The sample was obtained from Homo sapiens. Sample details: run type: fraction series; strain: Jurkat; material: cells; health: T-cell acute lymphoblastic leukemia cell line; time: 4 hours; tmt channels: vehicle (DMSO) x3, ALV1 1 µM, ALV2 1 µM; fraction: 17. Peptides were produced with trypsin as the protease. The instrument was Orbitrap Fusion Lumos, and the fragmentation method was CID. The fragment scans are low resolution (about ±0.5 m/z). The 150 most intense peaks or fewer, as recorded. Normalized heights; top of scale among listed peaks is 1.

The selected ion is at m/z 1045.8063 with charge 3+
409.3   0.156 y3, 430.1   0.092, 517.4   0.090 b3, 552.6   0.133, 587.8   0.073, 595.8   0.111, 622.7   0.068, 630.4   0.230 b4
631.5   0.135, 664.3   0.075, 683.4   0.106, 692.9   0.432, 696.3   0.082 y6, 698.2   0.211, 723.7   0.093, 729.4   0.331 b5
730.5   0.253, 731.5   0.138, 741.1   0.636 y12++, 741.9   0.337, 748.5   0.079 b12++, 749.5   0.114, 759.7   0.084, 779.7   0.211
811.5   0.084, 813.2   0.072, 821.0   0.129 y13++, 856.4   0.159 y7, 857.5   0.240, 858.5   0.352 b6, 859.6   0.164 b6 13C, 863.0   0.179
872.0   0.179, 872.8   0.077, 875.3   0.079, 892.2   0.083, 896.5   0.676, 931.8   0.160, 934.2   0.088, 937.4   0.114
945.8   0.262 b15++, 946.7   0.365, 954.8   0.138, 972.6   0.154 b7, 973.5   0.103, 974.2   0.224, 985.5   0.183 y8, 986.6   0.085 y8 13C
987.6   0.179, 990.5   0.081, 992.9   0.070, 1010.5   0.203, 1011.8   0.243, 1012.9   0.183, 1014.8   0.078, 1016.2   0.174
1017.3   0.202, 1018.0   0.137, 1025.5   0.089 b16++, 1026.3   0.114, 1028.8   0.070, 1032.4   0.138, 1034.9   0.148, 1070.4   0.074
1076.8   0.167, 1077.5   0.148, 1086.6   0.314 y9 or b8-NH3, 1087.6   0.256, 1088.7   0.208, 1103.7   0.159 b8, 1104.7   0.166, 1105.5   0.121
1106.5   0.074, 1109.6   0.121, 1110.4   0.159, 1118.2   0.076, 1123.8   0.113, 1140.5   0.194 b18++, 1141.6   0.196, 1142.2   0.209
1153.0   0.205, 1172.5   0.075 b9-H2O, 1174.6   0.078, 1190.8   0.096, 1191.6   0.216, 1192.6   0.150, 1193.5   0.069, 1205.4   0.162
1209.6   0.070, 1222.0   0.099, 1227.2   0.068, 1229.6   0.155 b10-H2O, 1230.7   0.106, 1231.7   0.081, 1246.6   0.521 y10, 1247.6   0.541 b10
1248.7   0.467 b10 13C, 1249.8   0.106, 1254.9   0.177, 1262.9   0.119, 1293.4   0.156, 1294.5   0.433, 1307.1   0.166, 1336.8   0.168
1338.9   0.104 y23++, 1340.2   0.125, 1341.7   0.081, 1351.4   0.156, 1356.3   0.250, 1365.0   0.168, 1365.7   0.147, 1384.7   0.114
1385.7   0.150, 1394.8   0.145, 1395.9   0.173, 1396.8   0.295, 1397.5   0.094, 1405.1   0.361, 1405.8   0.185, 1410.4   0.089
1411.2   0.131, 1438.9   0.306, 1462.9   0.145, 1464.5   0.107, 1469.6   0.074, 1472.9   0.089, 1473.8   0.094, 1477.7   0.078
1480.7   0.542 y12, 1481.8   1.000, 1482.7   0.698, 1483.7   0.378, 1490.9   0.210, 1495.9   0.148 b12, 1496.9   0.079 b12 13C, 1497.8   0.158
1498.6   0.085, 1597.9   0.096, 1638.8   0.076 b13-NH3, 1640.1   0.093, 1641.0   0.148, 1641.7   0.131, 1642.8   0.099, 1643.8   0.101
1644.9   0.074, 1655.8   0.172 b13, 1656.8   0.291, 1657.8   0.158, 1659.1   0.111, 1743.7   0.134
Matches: {"[+229.1629]-VMGIVENMSGFTC[+57.0215]PHC[+57.0215]TEC[+57.0215]TSVFSR": "99%"}
Calculated mass: 3134.3955 Da
Precursor error: +0.5 ppm
Intensity explained: 25%
Bond coverage: 16 of 24
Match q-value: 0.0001
Taxon: Homo sapiens
Precursor neutral mass: 3134.397 Da